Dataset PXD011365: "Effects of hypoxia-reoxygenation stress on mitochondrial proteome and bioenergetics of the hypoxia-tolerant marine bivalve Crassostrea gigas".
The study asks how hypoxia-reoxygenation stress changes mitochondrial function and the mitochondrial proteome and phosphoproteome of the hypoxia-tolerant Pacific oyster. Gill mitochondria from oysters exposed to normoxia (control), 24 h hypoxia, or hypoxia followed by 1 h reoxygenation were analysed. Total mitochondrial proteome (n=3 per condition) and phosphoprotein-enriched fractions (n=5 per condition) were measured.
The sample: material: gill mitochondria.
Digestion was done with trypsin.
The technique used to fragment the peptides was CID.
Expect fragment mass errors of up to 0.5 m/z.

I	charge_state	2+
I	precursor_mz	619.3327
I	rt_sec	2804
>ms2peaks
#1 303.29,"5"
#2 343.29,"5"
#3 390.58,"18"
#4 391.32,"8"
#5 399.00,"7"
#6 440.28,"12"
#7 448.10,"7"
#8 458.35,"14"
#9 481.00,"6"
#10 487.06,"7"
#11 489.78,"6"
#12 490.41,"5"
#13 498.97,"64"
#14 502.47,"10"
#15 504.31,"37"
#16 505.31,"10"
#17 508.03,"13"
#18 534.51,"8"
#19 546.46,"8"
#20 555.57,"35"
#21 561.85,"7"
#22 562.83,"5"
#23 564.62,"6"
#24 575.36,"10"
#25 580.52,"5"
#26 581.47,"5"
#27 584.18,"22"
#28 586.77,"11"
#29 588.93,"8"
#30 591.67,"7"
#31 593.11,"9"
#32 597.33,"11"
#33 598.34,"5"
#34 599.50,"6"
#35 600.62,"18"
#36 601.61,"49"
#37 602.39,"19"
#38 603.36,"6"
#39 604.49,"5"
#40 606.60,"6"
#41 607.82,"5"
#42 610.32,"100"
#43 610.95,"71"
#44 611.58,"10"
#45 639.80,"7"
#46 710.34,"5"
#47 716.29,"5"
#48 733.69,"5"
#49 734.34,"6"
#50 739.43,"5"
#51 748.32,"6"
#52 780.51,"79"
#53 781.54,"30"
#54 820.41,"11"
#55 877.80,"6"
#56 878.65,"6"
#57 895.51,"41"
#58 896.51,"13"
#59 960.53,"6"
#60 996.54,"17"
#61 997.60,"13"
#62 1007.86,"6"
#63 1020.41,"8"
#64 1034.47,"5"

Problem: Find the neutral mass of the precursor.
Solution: Taking the proton mass 1.00728 off the m/z and then multiplying by 2 gives 1236.651 Da.

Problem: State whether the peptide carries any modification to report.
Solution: The answer is no.

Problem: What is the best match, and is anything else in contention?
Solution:
- AGLTDYLNSKR (very high)

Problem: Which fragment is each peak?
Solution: y2+ (303.29) | y4+ (504.31) | y6+ (780.51) | y7+ (895.51) | y8+ (996.54) | y8++ (498.97) | y9++ (555.57) | y10++ (584.18) | b4+ (343.29) | b5+ (458.35) | b7+ (734.34) | y5-H2O+ (599.50) | b5-H2O+ (440.28) | prec-H2O++ (610.32) | y4+ 13C (505.31) | y6+ 13C (781.54) | y7+ 13C (896.51) | y8+ 13C (997.60)